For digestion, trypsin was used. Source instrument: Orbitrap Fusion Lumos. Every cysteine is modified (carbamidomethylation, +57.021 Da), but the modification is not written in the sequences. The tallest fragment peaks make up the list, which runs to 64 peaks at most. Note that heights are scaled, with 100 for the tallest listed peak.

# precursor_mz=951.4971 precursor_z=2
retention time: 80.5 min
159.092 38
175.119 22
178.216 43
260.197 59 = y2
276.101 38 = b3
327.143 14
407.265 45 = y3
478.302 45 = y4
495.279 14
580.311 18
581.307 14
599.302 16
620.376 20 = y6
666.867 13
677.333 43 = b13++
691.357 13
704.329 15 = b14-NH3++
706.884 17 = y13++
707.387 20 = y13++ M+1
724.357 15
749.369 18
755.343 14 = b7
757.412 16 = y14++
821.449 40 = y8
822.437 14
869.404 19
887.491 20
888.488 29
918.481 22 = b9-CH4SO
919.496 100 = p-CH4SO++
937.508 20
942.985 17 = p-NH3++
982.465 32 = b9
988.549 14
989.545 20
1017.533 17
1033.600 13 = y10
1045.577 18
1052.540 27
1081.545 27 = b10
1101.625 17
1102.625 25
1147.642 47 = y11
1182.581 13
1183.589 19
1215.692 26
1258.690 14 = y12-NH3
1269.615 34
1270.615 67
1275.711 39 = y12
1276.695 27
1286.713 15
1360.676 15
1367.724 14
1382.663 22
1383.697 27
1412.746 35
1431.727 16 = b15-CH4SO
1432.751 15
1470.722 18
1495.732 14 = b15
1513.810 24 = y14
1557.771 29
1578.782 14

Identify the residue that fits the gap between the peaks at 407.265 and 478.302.
The gap equals 71.037 and corresponds to alanine (A), which has a residue mass of 71.037.

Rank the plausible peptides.
GAM(+15.99)ITHQNIVSNAAAFLK
Certainty: very strong